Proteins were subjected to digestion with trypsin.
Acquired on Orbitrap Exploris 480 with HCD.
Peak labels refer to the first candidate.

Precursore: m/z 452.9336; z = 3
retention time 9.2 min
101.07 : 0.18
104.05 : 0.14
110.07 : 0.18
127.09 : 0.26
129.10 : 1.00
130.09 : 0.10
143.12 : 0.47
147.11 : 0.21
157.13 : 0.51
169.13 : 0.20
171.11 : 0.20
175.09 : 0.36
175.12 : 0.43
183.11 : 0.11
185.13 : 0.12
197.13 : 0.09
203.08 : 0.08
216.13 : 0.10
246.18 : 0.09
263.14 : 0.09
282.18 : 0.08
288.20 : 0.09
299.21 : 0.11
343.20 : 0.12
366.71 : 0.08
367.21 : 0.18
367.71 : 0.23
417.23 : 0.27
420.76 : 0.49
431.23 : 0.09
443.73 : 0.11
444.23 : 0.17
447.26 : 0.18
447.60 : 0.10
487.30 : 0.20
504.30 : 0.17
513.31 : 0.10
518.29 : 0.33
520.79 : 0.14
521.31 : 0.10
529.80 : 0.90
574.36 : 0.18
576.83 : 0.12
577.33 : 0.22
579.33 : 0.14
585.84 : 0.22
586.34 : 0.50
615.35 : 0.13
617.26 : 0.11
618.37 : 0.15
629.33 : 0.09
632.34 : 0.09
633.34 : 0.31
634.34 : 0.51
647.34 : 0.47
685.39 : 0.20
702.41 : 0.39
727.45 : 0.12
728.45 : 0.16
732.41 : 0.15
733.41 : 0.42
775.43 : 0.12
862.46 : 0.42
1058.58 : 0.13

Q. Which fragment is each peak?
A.
y(9)(2+)	529.80
y(5)	647.34
y(1)	175.12
y(7)	862.46
y(4)	518.29
precursor-17(3+)	447.26
y(10)(2+)	579.33
y(9)-18(2+)	520.79
y(9)	1058.58
y(6)	775.43
b(2)-17	183.11
b(3)	299.21
y(5)-18	629.33
b(3)-17	282.18

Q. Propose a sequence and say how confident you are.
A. KAVPVSKETIER
Chance of being right: 0.99
Competing matches: none

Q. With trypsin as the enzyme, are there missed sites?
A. The missed-cleavage count is 2, with no cut after K1 and K7.